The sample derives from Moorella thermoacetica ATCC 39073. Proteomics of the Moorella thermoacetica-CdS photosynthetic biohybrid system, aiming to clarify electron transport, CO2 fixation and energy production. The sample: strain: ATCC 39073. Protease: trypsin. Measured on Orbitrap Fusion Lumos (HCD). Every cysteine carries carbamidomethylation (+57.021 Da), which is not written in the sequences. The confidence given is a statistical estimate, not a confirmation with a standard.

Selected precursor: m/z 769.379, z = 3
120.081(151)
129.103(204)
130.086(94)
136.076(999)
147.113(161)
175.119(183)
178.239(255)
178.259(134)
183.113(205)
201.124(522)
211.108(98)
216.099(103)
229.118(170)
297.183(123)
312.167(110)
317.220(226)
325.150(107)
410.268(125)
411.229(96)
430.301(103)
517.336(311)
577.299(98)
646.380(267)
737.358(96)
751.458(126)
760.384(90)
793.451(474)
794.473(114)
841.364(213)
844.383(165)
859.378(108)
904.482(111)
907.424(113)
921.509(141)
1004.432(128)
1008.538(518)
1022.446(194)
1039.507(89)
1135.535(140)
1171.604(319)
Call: EVNSEGKDYLYSQFESLGLK - 0.99
Modified residues: none
Calculated monoisotopic mass: 2305.1114 Da
Explained intensity: 76%
Backbone bonds with an ion: 12 of 19
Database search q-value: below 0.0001
Precursor neutral mass: 2305.115 Da
Order not shown by the fragments: E1-V2, N3-D8, G18-L19
Marked peaks: y_1 147.113, y_3 317.220, y_4 430.301, y_5 517.336, y_6 646.380, y_7 793.451, y_8 921.509, y_9 1008.538, y_10 1171.604, y_18++ 1039.507, b_2 229.118, b_8 859.378, b_9 1022.446, b_10 1135.535, y_1-H2O 129.103, y_1-NH3 130.086, y_8-NH3 904.482, y_10-H2O++ 577.299, b_2-H2O 211.108, b_3-H2O 325.150, b_8-H2O 841.364, b_9-H2O 1004.432, a_2 201.124, int(SQ) 216.099, immonium F 120.081, immonium Y 136.076